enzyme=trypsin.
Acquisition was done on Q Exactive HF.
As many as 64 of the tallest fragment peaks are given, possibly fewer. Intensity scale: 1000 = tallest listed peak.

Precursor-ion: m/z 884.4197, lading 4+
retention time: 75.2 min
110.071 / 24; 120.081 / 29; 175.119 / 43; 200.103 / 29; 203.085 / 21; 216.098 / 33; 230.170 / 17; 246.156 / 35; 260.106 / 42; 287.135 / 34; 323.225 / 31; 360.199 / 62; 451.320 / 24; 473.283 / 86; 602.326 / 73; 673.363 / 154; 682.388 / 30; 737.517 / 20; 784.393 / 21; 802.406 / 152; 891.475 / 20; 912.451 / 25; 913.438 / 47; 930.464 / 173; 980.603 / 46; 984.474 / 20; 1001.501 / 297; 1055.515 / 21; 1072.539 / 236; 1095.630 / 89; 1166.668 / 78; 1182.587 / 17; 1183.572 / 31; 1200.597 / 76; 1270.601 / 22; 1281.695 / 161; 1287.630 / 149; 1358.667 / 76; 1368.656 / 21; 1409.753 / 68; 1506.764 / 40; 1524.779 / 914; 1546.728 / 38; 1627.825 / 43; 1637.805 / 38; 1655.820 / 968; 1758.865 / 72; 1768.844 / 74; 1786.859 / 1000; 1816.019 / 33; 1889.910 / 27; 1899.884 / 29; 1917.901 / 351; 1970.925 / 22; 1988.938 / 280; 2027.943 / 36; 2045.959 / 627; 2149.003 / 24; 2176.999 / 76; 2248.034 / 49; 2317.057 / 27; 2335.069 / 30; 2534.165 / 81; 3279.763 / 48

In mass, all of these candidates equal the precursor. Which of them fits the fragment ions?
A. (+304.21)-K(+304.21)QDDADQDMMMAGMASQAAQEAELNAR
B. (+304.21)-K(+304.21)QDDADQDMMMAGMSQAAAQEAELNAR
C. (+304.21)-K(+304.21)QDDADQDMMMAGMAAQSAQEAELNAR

The answer is A. b and y ion matches: 30 for A, 26 for B and 27 for C.

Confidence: 99%
Labelled peaks: y1 at 175.119, y2 at 246.156, y3 at 360.199, y4 at 473.283, y5 at 602.326, y6 at 673.363, y7 at 802.406, y8 at 930.464, y9 at 1001.501, y10 at 1072.539, y11 at 1200.597, y12 at 1287.630, y13 at 1358.667, y15 at 1546.728, b1 at 737.517, b3 at 980.603, b4 at 1095.630, b5 at 1166.668, b6 at 1281.695, b7 at 1409.753, b8 at 1524.779, b9 at 1655.820, b10 at 1786.859, b11 at 1917.901, b12 at 1988.938, b13 at 2045.959, b14 at 2176.999, b15 at 2248.034, b16 at 2335.069, b18 at 2534.165, y7-H2O at 784.393, y8-H2O at 912.451, y8-NH3 at 913.438, y9-NH3 at 984.474, y10-NH3 at 1055.515, y11-H2O at 1182.587, y11-NH3 at 1183.572, y12-NH3 at 1270.601, b8-H2O at 1506.764, b9-H2O at 1637.805, b10-H2O at 1768.844, b11-H2O at 1899.884, b12-H2O at 1970.925, b13-H2O at 2027.943, b16-H2O at 2317.057, a9 at 1627.825, a10 at 1758.865, a11 at 1889.910, a14 at 2149.003, int(QA) at 200.103, int(MA) at 203.085, int(SQ) at 216.098, int(MAG) at 260.106, int(ASQ) at 287.135